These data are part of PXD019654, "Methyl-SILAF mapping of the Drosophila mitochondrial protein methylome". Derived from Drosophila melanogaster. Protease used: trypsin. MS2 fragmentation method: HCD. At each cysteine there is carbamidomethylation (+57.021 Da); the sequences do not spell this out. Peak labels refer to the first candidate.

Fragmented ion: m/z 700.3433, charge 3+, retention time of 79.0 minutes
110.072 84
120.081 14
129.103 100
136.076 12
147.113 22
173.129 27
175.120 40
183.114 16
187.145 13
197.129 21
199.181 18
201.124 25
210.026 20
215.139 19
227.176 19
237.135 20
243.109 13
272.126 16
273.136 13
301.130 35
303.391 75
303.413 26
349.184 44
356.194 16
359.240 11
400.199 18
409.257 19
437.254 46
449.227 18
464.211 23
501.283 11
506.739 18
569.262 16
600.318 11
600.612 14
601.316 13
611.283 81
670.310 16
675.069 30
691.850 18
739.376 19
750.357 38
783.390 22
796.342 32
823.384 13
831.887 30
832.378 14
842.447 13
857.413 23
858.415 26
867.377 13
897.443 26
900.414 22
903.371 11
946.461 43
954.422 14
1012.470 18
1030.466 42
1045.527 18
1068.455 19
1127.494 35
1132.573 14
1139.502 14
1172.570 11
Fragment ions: 110.072 -> immonium H, 120.081 -> immonium F, 136.076 -> immonium Y, 173.129 -> a2, 175.120 -> y1, 183.114 -> b2-H2O, 187.145 -> int TL-CO, 197.129 -> int TL-H2O, 201.124 -> b2, 215.139 -> int TL, 237.135 -> int VH, 273.136 -> int HY-CO, 301.130 -> int HY, 349.184 -> y3, 400.199 -> int VHY, 409.257 -> a4, 437.254 -> b4, 449.227 -> y8²⁺, 464.211 -> y4, 506.739 -> y9²⁺, 600.318 -> b5, 600.612 -> y16³⁺, 611.283 -> y5, 739.376 -> y6, 750.357 -> y14²⁺, 831.887 -> y15²⁺, 897.443 -> y8, 900.414 -> y16²⁺, 1012.470 -> y9, 1127.494 -> y10
Candidates, best first:
1. VTVHYTGTLDDGTKFDSSR: 99%
Modified residues: none
Calculated monoisotopic mass: 2097.9967 Da
Precursor error: +5.4 ppm
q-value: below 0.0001
Protein match: Peptidyl-prolyl cis-trans isomerase Fkbp12 (Fkbp12, P48375)
Location: 23-41
Stretches of unproven order: V1-T2, T6-L9, G12-T13
Probably co-isolated: QNLVYLTPHCR (2+, m/z 700.86): 243.109 -> b2, 356.194 -> b3, 569.262 -> y4, 670.310 -> y5, 946.461 -> y7, 1045.527 -> y8